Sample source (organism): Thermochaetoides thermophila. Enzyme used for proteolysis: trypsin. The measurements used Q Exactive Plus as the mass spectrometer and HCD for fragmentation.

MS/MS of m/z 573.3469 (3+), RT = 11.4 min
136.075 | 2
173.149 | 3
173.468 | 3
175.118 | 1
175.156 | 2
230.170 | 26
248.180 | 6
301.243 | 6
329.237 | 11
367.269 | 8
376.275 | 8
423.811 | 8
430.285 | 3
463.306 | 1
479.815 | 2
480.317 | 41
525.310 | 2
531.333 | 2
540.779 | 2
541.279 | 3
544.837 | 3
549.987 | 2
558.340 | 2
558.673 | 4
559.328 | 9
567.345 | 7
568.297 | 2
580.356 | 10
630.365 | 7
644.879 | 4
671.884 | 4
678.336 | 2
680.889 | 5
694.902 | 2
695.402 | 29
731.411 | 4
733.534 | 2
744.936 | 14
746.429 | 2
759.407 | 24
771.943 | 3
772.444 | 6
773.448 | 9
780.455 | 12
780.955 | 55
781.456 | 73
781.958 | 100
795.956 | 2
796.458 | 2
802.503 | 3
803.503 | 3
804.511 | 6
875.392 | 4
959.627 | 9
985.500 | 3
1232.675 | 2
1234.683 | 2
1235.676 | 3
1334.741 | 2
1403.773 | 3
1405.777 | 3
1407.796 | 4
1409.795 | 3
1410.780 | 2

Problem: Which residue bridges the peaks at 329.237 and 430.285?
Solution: Subtraction gives 101.048, which matches the residue mass of threonine (T) (101.048).

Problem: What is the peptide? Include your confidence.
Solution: [TMT6plex]-VTEAEPEK[TMT6plex]K[TMT6plex] (99%)

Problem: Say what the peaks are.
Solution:
376.275 y1
733.534 y2
367.269 y2++
959.627 y4
480.317 y4++
544.837 y5++
580.356 y6++
644.879 y7++
695.402 y8++
329.237 b1
430.285 b2
559.328 b3
630.365 b4
759.407 b5
985.500 b7
671.884 b8++
301.243 a1
531.333 a3
731.411 a5
567.345 p-H2O+++
230.170 whole tag

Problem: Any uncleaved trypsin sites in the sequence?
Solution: 1; cleavage was missed after K8.

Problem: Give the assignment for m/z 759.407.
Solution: Peak m/z 759.407 -> b5: the first 5 residues (VTEAE), charge 1+.